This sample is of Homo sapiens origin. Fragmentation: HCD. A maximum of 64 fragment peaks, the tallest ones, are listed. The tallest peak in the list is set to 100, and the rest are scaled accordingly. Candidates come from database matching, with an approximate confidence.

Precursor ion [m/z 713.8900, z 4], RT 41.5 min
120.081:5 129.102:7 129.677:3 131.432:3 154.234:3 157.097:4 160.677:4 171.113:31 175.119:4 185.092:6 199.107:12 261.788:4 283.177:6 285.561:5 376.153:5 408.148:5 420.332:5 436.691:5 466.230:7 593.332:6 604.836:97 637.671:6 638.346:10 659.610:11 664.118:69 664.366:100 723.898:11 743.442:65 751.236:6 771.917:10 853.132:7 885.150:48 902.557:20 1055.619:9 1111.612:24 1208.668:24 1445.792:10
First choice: PTPGSNSTPGLRPVPGKPPGVDPLASSLR with an M+1 precursor - 0.30; else PTPGSN[Deamidated]STPGLRPVPGKPPGVDPLASSLR - 0.30; else another sequence or form - 0.40
The extra dalton could be deamidation or an isotope peak.
Observed mass: 2851.531 Da (M+1 peak)
Ions assigned (top candidate):
- y1, 175.12
- y7, 743.44
- y11, 1111.61
- y12, 1208.67
- y12^2, 604.84
- y21^2, 1055.62
- y27^3, 885.15
- y27^4, 664.12
- b2, 199.11
- a2, 171.11
- int(GV-CO), 129.10
- int(GV), 157.10
- int(PGK), 283.18
- int(PPGVD), 466.23
- y27^4 iso1, 664.37